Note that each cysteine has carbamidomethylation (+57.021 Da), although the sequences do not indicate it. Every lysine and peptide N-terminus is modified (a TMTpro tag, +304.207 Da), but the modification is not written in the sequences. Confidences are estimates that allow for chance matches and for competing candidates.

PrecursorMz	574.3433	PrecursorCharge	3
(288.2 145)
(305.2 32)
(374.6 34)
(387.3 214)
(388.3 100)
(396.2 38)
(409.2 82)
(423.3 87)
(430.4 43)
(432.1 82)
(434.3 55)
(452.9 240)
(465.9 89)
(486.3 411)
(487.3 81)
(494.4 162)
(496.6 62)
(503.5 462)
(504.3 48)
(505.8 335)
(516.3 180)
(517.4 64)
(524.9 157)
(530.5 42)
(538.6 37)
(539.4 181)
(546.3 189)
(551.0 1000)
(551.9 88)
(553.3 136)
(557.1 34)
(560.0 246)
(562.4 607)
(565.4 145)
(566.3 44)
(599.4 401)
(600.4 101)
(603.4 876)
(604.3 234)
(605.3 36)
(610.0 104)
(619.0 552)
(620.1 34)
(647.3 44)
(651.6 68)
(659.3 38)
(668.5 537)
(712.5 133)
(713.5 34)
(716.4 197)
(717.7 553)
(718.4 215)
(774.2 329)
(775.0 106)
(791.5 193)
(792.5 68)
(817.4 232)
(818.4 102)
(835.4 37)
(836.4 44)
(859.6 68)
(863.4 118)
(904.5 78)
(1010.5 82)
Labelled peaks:
y2: 288.2
y4: 516.3
y5: 603.4
y6: 716.4
y7: 817.4
y7++: 409.2
y8++: 465.9
y9++: 530.5
b2: 565.4
b4: 791.5
b5: 904.5
b6++: 503.5
b7++: 560.0
b10++: 717.7
b11++: 774.2
b6-H2O++: 494.4
b7-H2O++: 551.0
y4 M+1: 517.4
b2 M+1: 566.3
y5 M+1: 604.3
b4 M+1: 792.5
y7 M+1: 818.4
Peptide call: FIPEITISDILR [highly likely]
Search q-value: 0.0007
Species: Homo sapiens
Measured neutral mass: 1720.008 Da
Residues whose order the peaks leave open: F1-I2, D9-I10

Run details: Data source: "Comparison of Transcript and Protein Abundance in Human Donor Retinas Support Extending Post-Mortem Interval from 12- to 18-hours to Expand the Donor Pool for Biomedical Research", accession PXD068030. Source species: Homo sapiens. Sample conditions: material: retina (macular punch inferior to fovea); mixed in multiplex: post-mortem interval 12 h and 18 h, 7 donors; fraction: high pH fraction 31% acetonitrile. Digestion: trypsin. Spectra were recorded on Orbitrap Eclipse using CID fragmentation. MS2 resolution: low (0.5 m/z tolerance).